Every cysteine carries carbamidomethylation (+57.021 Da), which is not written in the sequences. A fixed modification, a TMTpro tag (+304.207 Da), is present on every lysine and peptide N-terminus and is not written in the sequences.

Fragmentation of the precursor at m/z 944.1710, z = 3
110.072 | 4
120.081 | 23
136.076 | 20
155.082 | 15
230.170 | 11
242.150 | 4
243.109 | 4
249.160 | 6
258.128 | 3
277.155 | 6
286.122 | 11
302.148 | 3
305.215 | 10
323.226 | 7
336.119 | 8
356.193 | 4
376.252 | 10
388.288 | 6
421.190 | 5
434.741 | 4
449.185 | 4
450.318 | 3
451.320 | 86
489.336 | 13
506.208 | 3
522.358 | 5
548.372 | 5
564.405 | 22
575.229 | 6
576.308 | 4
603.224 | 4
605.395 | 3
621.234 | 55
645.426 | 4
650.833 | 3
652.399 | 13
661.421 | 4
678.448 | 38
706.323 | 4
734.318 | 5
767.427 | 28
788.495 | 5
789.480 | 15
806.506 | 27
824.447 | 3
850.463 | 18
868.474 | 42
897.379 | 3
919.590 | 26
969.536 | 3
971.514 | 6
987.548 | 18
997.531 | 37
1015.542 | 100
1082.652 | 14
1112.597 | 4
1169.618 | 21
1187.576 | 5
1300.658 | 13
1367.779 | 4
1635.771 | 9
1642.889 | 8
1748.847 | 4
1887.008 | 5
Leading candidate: ALYDTFPGMYGDLYLQNIK 0.99
Modified residues: only the fixed ones
Chemical formula: C120[13C]14H202N24[15N]4O36S
Theoretical neutral mass: 2829.4908 Da
Precursor error: +0.1 ppm
Explained intensity: 86%
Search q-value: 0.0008
From protein: Glypican-1 (GPC1, A0A9F2R7D4)
Protein's organism: Python bivittatus
Precursor neutral mass: 2829.491 Da
What each peak is: 120.081 [immonium F], 136.076 [immonium Y], 155.082 [internal PG], 242.150 [internal LQ], 243.109 [internal QN], 249.160 [internal LY-CO], 277.155 [internal LY], 286.122 [internal PGM], 302.148 [internal FPG], 305.215 [intact tag], 336.119 [internal YGD], 356.193 [internal LQN], 376.252 [b1+], 449.185 [internal PGMY], 451.320 [y1+], 489.336 [b2+], 506.208 [internal PGMYG], 564.405 [y2+], 621.234 [internal PGMYGD], 652.399 [b3+], 661.421 [y3-NH3+], 678.448 [y3+], 767.427 [b4+], 788.495 [y4-H2O+], 789.480 [y4-NH3+], 806.506 [y4+], 850.463 [b5-H2O+], 868.474 [b5+], 919.590 [y5+], 987.548 [a6+], 997.531 [b6-H2O+], 1015.542 [b6+], 1082.652 [y6+], 1112.597 [b7+], 1169.618 [b8+], 1300.658 [b9+], 1367.779 [y9+], 1635.771 [b12+], 1748.847 [b13+]

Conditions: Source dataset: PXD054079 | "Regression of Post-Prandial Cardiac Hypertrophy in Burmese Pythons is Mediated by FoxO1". Sample from Python bivittatus. The sample: material: heart ventricle tissue; mixed: pooled feeding timepoints (TMT multiplex). Protease: trypsin. Instrument for these spectra: Q Exactive HF-X. The peak lists were processed by MaxQuant, which moves fragments of known charge to their 1+ m/z.